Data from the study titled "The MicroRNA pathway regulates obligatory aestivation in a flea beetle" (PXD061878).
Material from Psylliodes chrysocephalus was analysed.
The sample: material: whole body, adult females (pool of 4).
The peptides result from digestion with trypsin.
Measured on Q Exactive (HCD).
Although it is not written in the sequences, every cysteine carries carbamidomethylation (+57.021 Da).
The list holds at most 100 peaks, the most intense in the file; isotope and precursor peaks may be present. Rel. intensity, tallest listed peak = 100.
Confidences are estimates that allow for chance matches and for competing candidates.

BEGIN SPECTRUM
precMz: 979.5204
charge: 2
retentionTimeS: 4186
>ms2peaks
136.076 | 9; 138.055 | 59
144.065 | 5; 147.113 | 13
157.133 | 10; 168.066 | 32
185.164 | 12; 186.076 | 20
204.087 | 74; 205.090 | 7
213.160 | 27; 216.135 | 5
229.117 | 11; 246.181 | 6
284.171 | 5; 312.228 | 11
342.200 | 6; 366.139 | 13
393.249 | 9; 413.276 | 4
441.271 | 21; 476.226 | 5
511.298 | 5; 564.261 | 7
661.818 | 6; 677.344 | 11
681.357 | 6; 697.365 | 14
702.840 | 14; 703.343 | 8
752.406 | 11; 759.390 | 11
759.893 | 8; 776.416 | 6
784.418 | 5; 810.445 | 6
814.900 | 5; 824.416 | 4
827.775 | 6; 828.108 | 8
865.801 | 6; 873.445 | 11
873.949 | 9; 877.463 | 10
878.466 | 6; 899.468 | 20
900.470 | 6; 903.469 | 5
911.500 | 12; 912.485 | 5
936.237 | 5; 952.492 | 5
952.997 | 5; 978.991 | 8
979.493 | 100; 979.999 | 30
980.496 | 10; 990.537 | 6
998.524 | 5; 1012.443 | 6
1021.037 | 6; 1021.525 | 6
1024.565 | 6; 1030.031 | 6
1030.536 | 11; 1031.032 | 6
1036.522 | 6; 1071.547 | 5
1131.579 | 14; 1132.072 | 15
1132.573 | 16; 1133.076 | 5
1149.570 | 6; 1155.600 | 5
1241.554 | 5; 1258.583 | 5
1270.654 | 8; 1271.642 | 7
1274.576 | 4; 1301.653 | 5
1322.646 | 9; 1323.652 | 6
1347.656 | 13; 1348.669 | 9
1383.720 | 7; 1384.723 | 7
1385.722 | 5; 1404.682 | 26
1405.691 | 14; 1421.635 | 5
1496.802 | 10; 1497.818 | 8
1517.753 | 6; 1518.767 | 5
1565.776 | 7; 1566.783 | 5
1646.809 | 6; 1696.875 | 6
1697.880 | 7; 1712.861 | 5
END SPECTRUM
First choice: LVVEIGPDHVDYLDFVK
Est. probability: 0.99
Calculated mass: 1957.0197 Da | Precursor error: +3.4 ppm | Species: Psylliodes chrysocephalus | Observed mass: 1957.026 Da | Residues the ladder does not order: L1-V2, P7-H9, Y12-D14
Peak annotations: 136.076 imm Y, 147.113 y1, 185.164 a2, 213.160 b2, 246.181 y2, 312.228 b3, 342.200 int. VEI, 393.249 y3, 413.276 a4, 441.271 b4, 702.840 y12²⁺, 703.343 y12²⁺ M+1, 759.390 y13²⁺, 759.893 y13²⁺ M+1, 784.418 y6, 814.900 y14-H2O²⁺, 873.445 y15²⁺, 873.949 y15²⁺ M+1, 899.468 y7, 900.470 y7 M+1, 998.524 y8, 1347.656 y11, 1348.669 y11 M+1, 1404.682 y12, 1405.691 y12 M+1, 1517.753 y13, 1518.767 y13 M+1, 1565.776 b14, 1566.783 b14 M+1, 1646.809 y14, 1712.861 b15